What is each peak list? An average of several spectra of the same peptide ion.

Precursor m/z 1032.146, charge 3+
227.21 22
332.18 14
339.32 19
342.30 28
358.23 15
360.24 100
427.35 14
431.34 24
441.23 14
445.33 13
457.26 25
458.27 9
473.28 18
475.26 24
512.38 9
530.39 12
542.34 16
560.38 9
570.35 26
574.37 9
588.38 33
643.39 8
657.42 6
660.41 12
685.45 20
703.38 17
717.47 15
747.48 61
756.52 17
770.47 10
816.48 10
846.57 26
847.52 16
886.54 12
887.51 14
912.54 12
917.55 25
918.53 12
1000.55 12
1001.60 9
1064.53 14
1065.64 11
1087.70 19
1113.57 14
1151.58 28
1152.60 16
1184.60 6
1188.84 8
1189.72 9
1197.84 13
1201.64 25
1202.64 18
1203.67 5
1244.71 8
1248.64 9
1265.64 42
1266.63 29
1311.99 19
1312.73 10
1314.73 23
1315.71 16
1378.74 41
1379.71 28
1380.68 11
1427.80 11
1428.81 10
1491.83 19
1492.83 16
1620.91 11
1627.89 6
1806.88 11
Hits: {"MDIIDLEDETIDAEILNSM(ox)AVSNDHFK": 0.99}
Molecular formula: C131H208N32O50S2
Cleavages seen: 16 of 26
Peak assignments: b3 (360.24), y6 (747.48), y11 (1265.64), y12 (1378.74), b5 (588.38), y11 M+1 (1266.63), y12 M+1 (1379.71), y10 (1151.58), b5-18 (570.35), y7 or y15(2+) (846.57), y8 (917.55), y3 (431.34), y23(2+) (1311.99), y13 (1491.83), b4 (473.28), y13 M+1 (1492.83), y10 M+1 (1152.60), y19(3+) (717.47), a3 (332.18), y9 (1064.53), y21(2+) (1197.84), a4 (445.33), y24(3+) (912.54), y5 (660.41), y8 M+1 (918.53), y16 (1806.88), y14 (1620.91), y9 M+1 (1065.64), y11-17 (1248.64), a5 (560.38), y5-17 (643.39)

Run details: Material from Zea mays was analysed. MS/MS fragmentation: HCD. The fragment scans are low resolution (about ±0.5 m/z).